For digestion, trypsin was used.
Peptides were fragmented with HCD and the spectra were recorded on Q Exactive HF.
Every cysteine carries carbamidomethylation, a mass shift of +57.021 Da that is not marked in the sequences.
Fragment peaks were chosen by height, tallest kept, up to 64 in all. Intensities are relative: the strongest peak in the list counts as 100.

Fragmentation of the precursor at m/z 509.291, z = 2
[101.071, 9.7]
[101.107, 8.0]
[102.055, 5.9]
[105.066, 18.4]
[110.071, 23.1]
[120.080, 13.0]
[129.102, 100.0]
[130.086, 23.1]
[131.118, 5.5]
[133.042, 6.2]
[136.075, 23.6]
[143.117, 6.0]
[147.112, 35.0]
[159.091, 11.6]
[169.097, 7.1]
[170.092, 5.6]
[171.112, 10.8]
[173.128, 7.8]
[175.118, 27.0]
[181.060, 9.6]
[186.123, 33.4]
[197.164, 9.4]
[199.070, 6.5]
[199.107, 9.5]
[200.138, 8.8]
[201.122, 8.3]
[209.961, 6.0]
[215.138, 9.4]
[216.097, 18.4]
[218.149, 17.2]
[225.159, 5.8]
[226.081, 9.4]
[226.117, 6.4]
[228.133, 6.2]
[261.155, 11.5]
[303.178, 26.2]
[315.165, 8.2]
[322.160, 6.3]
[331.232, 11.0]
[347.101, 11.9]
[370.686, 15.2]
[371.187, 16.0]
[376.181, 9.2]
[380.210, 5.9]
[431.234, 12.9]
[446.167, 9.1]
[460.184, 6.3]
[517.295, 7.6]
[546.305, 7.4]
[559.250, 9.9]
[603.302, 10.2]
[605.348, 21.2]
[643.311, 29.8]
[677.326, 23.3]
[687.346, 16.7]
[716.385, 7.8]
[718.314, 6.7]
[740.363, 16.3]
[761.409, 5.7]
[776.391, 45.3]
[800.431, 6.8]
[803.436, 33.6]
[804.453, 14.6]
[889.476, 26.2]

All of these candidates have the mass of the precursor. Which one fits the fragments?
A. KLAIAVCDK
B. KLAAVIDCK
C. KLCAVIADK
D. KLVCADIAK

D
For the b and y ions, the match counts are 3 for A, 3 for B, 3 for C and 9 for D.

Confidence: high, 99%
Interpreted peaks:
- y1 +K, 147.112
- y2 +A, 218.149
- y3 +I, 331.232
- y5 +AD, 517.295
- y6 +C, 677.326
- y7 +V, 776.391
- y8 +L, 889.476
- b6, 687.346
- b7 +I, 800.431
- y1-H2O, 129.102
- y1-NH3, 130.086
- y2-H2O, 200.138
- y2-NH3, 201.122
- b2-NH3, 225.159
- a1, 101.107
- CAD internal, 347.101
- VCAD internal, 446.167
- CADI internal, 460.184
- immonium C(cam), 133.042